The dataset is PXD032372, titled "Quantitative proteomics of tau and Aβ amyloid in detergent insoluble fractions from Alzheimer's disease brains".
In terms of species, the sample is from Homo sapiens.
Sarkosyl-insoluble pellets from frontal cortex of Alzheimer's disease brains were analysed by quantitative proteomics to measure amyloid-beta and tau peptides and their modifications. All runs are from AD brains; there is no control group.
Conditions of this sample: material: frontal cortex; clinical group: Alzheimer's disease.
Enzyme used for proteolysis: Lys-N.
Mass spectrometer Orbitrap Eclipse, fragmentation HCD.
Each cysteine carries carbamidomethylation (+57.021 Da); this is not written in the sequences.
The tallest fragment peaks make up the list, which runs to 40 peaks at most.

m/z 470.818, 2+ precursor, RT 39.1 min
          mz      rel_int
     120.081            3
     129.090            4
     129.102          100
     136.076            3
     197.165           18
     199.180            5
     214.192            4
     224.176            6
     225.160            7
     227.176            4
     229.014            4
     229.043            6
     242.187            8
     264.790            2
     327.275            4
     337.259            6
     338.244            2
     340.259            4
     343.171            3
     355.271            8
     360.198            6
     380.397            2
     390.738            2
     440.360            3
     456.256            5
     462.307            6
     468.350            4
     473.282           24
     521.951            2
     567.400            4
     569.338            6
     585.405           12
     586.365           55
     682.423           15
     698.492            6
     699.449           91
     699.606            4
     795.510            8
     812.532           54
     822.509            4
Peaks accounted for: {"y3 +ARN": 360.198, "y4 +I": 473.282, "y5 +L": 586.365, "y6 +I": 699.449, "y7 +L": 812.532, "b2 +KL": 242.187, "b3 +I": 355.271, "b4 +L": 468.350, "y3-NH3": 343.171, "y4-NH3": 456.256, "y5-NH3": 569.338, "y6-NH3": 682.423, "y7-NH3": 795.510, "b2-H2O": 224.176, "b2-NH3": 225.160, "b3-H2O": 337.259, "b3-NH3": 338.244, "a2": 214.192, "a3": 327.275, "a4": 440.360, "precursor-NH3²⁺": 462.307, "internal LI-CO": 199.180, "internal LI": 227.176, "internal LIL": 340.259}
Match: KLILIARN, 99%
Mods: none; Elemental formula: C43H81N13O10; Explained intensity: 66%; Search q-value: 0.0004